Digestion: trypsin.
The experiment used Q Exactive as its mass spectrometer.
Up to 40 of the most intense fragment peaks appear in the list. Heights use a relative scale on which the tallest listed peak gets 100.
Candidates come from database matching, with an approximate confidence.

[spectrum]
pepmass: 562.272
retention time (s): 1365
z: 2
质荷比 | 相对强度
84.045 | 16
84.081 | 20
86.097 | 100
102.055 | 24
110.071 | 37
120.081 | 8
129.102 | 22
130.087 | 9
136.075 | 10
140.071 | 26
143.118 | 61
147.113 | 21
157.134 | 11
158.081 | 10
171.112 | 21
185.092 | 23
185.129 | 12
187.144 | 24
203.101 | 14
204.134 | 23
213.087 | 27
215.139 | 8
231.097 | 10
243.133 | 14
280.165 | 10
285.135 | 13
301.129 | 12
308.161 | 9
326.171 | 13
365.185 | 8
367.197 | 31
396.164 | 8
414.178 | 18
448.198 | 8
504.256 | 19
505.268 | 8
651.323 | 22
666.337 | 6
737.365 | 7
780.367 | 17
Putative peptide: ETLEFHYGK
Estimated probability: 99%
Alternatives: none in contention
PTMs: none
Elemental formula: C52H74N12O16
Calculated mass: 1122.5346 Da
Share of listed intensity explained: 70%
Cleavages seen: 7 of 8
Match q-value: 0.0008
Neutral mass: 1122.529 Da
Ions assigned:
- 84.045: imm E-H2O
- 84.081: imm K-NH3
- 86.097: imm L/I
- 102.055: a1
- 110.071: imm H
- 120.081: imm F
- 129.102: y1-H2O
- 130.087: y1-NH3
- 136.075: imm Y
- 147.113: y1
- 187.144: internal-TL-CO
- 203.101: a2
- 204.134: y2
- 213.087: b2-H2O
- 215.139: internal-TL
- 231.097: b2
- 243.133: internal-LE
- 285.135: internal-FH
- 301.129: internal-HY
- 367.197: y3
- 396.164: internal-EFH-H2O
- 414.178: internal-EFH
- 448.198: internal-FHY
- 504.256: y4
- 651.323: y5
- 780.367: y6